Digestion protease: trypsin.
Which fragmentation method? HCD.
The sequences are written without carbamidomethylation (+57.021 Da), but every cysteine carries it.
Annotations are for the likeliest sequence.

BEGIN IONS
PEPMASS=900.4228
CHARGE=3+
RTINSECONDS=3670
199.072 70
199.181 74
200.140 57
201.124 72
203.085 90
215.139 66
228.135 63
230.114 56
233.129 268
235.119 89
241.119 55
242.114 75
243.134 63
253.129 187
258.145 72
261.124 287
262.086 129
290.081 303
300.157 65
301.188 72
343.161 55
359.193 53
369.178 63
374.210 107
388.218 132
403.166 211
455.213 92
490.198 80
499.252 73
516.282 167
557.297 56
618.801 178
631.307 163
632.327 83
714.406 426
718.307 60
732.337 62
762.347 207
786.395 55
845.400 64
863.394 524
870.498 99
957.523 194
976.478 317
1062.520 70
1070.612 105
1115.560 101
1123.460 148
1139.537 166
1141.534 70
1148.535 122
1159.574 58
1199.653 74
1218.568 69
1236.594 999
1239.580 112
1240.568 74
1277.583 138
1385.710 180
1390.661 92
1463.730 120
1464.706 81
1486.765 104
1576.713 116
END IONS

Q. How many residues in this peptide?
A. 24 residues long.

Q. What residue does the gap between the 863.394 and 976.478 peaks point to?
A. Gap: 113.084 | Match: leucine or isoleucine (L/I) | Residue mass: 113.084

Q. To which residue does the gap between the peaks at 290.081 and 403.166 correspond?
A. The observed gap, 113.085, agrees with the residue mass of leucine or isoleucine (L/I), 113.084.

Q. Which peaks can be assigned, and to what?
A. internal IN-CO = 200.14, internal LS = 201.12, internal IT = 215.14, internal IN = 228.14, internal TQ = 230.11, internal PY-CO = 233.13, internal SGP = 242.11, internal EL = 243.13, internal PY = 261.12, a2+ = 262.09, b2+ = 290.08, y3+ = 301.19, internal DIN = 343.16, internal LPY = 374.21, y4+ = 388.22, b3+ = 403.17, b4+ = 490.20, y5-NH3+ = 499.25, y5+ = 516.28, y11++ = 618.80, y6+ = 631.31, y7+ = 762.35, y8+ = 863.39, y9+ = 976.48, b10+ = 1123.46, y10+ = 1139.54, y11+ = 1236.59, y13+ = 1463.73

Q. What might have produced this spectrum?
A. CELSSTTQTDINLPYITMDQSGPK (almost certain)

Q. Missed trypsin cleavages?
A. None.

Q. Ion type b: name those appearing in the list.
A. b2, b3, b4 and b10.